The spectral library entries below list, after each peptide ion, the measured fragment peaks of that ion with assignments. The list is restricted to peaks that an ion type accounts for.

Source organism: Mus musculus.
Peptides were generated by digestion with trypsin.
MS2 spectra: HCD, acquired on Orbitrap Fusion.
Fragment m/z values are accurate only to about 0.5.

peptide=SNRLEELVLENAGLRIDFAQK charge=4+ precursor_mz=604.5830
- 129.13: 23 (y1-18)
- 146.97: 12 (y1)
- 258.07: 8 (y2-17)
- 346.20: 7 (y3)
- 358.18: 4 (b3)
- 365.21: 6 (b6^2)
- 421.65: 24 (b7^2)
- 471.33: 17 (b4 or b8^2)
- 493.29: 16 (y4)
- 524.36: 11 (y9^2)
- 616.90: 40 (y11^2)
- 681.23: 44 (y12^2)
- 729.33: 58 (b6)
- 730.29: 21 (b6+i)
- 737.95: 100 (y13^2)
- 787.23: 23 (y14^2)
- 842.31: 61 (b7)
- 843.35: 35 (b7+i)
- 913.45: 8 (a8)
- 941.41: 37 (b8)
- 942.38: 13 (b8+i)
- 1047.50: 4 (y9)
- 1215.58: 3 (y11-17)
- 1232.59: 4 (y11)
Conf.: very high, 99%